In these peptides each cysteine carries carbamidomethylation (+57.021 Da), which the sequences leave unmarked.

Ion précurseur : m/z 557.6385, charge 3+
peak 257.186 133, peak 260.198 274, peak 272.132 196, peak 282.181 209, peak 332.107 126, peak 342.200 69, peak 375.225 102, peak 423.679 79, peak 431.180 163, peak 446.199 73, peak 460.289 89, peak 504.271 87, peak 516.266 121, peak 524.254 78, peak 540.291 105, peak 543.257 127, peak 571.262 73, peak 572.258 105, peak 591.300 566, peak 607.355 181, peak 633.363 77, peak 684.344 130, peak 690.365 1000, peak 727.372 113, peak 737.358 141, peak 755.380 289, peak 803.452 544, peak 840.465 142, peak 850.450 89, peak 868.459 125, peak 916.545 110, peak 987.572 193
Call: TEGWPLALIVSEDIK
Assignment confidence: 99%
Competing matches: none in contention
Mods: none
Formula: C77H123N17O24
Calculated mass: 1669.8927 Da
Error: +0.6 ppm
Matched intensity: 76%
Bond coverage: 9 of 14
Measured neutral mass: 1669.894 Da
Residues the ladder does not order: T1-P5, I14-K15
Peak labels: 260.198 (y2), 282.181 (internal PLA), 332.107 (internal SED), 375.225 (y3), 431.180 (internal VSED), 504.271 (y4), 543.257 (a5), 571.262 (b5), 591.300 (y5), 684.344 (b6), 690.365 (y6), 737.358 (b7-H2O), 755.380 (b7), 803.452 (y7), 840.465 (a8), 850.450 (b8-H2O), 868.459 (b8), 916.545 (y8), 987.572 (y9)

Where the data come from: Origin (species): Myxococcus xanthus. Recorded for this sample: material: cells; treatment: biotin 100 µM and cephalexin 35 µg/ml; time: 4 h; medium: 1% CTT liquid medium; extract: streptavidin enrichment of biotinylated proteins, on-bead tryptic digest. Proteins were subjected to digestion with trypsin. Spectra were acquired by HCD fragmentation; the instrument was Orbitrap Exploris 480.